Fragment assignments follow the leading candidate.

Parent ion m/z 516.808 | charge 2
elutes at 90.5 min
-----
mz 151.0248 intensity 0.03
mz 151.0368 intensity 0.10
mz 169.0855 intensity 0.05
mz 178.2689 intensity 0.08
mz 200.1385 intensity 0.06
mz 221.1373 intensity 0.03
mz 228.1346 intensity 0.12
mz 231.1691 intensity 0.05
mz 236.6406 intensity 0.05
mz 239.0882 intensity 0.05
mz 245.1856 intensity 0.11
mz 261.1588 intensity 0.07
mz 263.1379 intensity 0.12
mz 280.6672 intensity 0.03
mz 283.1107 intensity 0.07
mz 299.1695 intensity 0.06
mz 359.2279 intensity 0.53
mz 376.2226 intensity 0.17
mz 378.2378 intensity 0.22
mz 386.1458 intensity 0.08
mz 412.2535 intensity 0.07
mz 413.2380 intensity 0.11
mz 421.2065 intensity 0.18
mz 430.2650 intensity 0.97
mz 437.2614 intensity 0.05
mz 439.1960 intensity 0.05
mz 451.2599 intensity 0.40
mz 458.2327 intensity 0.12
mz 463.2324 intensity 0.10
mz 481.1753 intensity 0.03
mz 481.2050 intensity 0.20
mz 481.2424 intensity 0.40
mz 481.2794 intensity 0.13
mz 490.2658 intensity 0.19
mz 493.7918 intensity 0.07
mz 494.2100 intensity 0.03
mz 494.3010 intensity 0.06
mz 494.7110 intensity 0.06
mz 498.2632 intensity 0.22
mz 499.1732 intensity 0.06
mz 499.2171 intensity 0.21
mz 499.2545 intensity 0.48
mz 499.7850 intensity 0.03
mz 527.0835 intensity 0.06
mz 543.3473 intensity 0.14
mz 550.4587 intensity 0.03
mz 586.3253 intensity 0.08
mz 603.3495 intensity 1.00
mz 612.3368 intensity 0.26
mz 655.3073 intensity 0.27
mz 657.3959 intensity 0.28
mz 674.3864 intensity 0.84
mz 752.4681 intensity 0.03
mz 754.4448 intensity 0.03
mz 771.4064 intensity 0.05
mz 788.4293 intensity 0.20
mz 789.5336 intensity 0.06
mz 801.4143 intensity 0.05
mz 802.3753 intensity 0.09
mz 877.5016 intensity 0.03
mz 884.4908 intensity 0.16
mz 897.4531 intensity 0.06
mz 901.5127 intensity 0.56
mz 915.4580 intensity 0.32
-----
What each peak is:
245.1856	y2 +LI
359.2279	y3 +N
430.2650	y4 +A
543.3473	y5 +L
657.3959	y6 +N
263.1379	b2 +VY
376.2226	b3 +I
490.2658	b4 +N
603.3495	b5 +L
674.3864	b6 +A
788.4293	b7 +N
901.5127	b8 +L
412.2535	y4-H2O
413.2380	y4-NH3
586.3253	b5-NH3
771.4064	b7-NH3
884.4908	b8-NH3
200.1385	internal IN-CO
228.1346	internal IN
299.1695	internal NLA
Match: VYINLANLI
Estimated probability: 0.99
Modifications: none | Formula: C49H81N11O13 | Monoisotopic mass: 1031.6015 Da | Matched intensity: 53% | Backbone bonds with an ion: 7 of 8 | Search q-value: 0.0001 | Neutral mass: 1031.601 Da
Probable co-eluting peptide: TYGVSFFLV (2+, m/z 516.77): y2 231.1691, y3 378.2378, b4 421.2065, y5 612.3368, b6 655.3073, b7 802.3753, b8 915.4580

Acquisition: Biological source: Homo sapiens. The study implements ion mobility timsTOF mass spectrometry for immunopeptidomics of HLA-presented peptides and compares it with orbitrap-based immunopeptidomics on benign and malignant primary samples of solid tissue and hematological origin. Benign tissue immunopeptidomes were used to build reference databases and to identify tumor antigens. HLA class I and II immunoaffinity purification (W6/32, Tü39, L243); peptides analysed in technical replicates on nanoElute-timsTOF Pro in PASEF mode with CID, or on Ultimate 3000-Orbitrap Fusion Lumos with CID/HCD, 90 min gradient. Sample details: extract: HLA ligand immunoaffinity purification; method: Orbitrap Fusion Lumos DDA. Digestion enzyme: none used. How were the ions fragmented? By CID.